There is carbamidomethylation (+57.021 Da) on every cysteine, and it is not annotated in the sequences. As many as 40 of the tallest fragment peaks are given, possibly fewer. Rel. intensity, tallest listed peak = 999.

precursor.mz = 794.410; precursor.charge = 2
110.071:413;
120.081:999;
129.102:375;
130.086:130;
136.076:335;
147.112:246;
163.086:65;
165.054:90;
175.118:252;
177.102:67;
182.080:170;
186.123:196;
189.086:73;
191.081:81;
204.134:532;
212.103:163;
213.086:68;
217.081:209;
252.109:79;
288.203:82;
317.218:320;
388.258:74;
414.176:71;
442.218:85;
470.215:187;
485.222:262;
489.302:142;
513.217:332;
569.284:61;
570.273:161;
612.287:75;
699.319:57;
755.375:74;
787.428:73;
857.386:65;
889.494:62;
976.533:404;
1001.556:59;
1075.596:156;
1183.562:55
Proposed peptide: [Carbamyl]-FANHVSGTLETALGK
Estimated confidence: secure, 99%
Formula: C69H110N20O23; Matched intensity: 68%; Bond coverage: 10 of 14; Source protein: Gasdermin-E (GSDME, O60443); Species: Homo sapiens; Order taken from the database: A2-H4, G7-T8, L9-E10
Annotation:
110.071:413 (imm. H);
120.081:999 (imm. F);
129.102:375 (y1-H2O);
130.086:130 (y1-NH3);
136.076:335 (?);
147.112:246 (y1);
163.086:65 (a1);
165.054:90 (?);
175.118:252 (?);
177.102:67 (?);
182.080:170 (?);
186.123:196 (y2-H2O);
189.086:73 (?);
191.081:81 (b1);
204.134:532 (y2);
212.103:163 (?);
213.086:68 (?);
217.081:209 (?);
252.109:79 (internal-NH);
288.203:82 (?);
317.218:320 (y3);
388.258:74 (y4);
414.176:71 (?);
442.218:85 (?);
470.215:187 (?);
485.222:262 (a4);
489.302:142 (y5);
513.217:332 (b4);
569.284:61 (?);
570.273:161 (?);
612.287:75 (b5);
699.319:57 (b6);
755.375:74 (?);
787.428:73 (?);
857.386:65 (b8);
889.494:62 (y9);
976.533:404 (y10);
1001.556:59 (?);
1075.596:156 (y11);
1183.562:55 (?)

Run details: Sample from Homo sapiens. Recorded for this sample: material: lung tissue; clinical group: lung squamous cell carcinoma tumor; method: label-free LC-MS/MS, Q Exactive, basic reversed-phase fractionation; fraction: bRPLC fraction 07. Proteins were cut into peptides with trypsin. The spectra were recorded with HCD fragmentation.